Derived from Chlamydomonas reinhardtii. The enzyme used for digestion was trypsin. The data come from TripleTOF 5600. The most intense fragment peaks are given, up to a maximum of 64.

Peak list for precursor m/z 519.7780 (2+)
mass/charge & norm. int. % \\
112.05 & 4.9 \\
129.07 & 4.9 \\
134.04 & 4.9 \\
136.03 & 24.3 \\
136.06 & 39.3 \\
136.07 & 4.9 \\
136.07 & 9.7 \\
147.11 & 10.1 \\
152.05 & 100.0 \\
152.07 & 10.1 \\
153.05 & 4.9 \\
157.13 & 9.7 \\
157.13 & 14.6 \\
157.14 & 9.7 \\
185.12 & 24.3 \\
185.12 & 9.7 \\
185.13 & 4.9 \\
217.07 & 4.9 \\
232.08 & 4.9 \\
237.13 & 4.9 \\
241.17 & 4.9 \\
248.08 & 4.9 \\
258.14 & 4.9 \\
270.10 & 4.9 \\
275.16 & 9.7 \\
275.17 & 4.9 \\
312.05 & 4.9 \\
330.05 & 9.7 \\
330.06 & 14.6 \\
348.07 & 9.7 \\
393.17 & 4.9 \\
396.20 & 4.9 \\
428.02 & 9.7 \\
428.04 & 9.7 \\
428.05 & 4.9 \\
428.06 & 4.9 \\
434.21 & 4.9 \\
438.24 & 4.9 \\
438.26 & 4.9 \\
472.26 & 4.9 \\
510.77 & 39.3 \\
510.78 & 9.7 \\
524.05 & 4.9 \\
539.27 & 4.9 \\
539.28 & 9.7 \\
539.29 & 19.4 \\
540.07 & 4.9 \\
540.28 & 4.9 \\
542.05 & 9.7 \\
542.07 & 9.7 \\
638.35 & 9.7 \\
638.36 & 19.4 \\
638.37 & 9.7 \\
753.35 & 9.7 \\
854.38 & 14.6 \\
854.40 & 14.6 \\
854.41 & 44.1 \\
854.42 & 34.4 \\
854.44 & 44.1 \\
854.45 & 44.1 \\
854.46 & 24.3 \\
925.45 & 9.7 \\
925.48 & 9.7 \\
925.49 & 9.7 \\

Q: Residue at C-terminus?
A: Lysine, written K.

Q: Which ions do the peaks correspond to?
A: imm(Y) = 136.07, a2 = 157.13, b2 = 185.13, y2-NH3 = 258.14, y2 = 275.17, y3 = 438.24, parent-H2O²⁺ = 510.77, y4 = 539.28, y5 = 638.35, y7 = 854.42, y8 = 925.45

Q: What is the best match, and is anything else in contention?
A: LATDVTYQK (99%)

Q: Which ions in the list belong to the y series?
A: y2, y3, y4, y5, y7 and y8.

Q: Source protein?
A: Small ribosomal subunit protein uS17c (CHLRE_02g118950v5, A8JGS2), residues 50 to 58.

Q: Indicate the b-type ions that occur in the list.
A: b2.

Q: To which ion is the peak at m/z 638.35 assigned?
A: The m/z 638.35 peak is y5, meaning the last 5 residues (VTYQK), charge 1+.